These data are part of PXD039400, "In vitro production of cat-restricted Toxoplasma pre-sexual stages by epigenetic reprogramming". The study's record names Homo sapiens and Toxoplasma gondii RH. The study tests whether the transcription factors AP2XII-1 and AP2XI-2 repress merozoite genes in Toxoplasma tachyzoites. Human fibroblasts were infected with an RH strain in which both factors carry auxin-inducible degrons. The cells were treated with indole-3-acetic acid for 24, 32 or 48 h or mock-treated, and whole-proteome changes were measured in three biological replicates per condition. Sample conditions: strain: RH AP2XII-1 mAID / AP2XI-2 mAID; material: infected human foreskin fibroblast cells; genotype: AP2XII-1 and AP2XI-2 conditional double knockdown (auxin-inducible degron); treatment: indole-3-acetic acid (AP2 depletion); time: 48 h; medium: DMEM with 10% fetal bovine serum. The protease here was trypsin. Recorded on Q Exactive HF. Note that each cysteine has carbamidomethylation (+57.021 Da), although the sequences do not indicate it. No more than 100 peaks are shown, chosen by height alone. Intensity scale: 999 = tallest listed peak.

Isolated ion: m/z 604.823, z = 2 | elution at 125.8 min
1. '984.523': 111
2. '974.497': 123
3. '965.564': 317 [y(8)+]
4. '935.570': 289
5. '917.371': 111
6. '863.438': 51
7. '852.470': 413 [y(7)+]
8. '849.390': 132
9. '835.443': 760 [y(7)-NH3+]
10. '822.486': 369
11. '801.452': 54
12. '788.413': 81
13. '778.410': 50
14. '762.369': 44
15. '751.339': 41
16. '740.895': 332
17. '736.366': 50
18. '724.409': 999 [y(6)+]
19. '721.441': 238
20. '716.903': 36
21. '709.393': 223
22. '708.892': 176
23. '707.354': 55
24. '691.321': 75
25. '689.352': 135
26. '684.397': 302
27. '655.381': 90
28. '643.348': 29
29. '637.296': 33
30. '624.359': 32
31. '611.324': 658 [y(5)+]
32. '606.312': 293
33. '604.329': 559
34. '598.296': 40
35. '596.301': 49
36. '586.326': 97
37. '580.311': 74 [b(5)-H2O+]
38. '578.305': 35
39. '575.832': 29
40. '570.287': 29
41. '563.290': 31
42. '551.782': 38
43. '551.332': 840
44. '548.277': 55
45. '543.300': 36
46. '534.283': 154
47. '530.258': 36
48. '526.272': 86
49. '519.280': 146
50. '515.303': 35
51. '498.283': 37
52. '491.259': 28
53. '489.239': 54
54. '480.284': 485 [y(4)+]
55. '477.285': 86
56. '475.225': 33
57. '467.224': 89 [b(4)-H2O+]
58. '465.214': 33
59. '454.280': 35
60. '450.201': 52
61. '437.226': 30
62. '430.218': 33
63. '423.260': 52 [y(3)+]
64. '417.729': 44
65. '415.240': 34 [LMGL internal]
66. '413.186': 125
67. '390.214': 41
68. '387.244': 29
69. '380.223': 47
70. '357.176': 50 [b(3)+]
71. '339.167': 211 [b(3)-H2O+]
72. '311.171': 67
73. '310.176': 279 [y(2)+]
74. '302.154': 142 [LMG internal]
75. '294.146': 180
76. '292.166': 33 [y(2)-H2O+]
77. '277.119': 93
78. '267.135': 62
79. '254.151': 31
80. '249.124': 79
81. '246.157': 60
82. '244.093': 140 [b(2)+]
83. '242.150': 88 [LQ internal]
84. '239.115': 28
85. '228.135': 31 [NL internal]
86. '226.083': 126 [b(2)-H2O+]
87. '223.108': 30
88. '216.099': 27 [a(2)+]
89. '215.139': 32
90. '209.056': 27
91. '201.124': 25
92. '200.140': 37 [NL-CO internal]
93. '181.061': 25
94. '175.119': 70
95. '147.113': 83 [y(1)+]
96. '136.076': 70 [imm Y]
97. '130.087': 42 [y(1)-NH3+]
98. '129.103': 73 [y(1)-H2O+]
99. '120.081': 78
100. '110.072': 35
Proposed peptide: ENLQLMGLYK - 0.99
Theoretical neutral mass: 1207.6271 Da
Explained intensity: 42%
Bonds covered: 8 of 9
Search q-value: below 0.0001